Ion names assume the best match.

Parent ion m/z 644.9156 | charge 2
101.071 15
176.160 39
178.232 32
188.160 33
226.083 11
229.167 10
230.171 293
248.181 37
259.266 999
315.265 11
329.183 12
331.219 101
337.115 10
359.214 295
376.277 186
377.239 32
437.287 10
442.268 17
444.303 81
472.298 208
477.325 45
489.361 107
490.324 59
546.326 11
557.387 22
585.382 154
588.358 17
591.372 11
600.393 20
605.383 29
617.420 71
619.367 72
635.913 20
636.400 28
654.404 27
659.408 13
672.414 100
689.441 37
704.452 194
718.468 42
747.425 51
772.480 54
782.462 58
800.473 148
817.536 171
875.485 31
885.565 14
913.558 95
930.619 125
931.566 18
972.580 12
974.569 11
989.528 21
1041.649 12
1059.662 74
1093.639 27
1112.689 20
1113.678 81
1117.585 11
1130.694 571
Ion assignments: 376.277 -> y1 | 489.361 -> y2 | 617.420 -> y3 | 704.452 -> y4 | 817.536 -> y5 | 930.619 -> y6 | 359.214 -> b1 | 472.298 -> b2 | 585.382 -> b3 | 672.414 -> b4 | 800.473 -> b5 | 913.558 -> b6 | 600.393 -> y3-NH3 | 654.404 -> b4-H2O | 782.462 -> b5-H2O | 331.219 -> a1 | 444.303 -> a2 | 557.387 -> a3 | 772.480 -> a5 | 885.565 -> a6 | 635.913 -> precursor-H2O(2+) | 636.400 -> precursor-NH3(2+) | 329.183 -> int. LSQ | 442.268 -> int. ILSQ | 101.071 -> Q immonium | 230.171 -> cleaved tag
Peptide: (+229.16)-EILSQLK(+229.16) - 99%
Theoretical neutral mass: 1287.8168 Da; Error: -0.1 ppm; Share of listed intensity explained: 51%; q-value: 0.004; Organism: Bacillus subtilis; Residues whose order the peaks leave open: none

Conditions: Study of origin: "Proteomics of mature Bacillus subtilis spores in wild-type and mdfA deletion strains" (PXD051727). The analysed material came from Bacillus subtilis PY79. Sample details: strain: PY79; material: mature spores; extract: high pH reversed-phase peptide fraction; fraction: 6. Digestion protease: trypsin. Instrument: Orbitrap Fusion.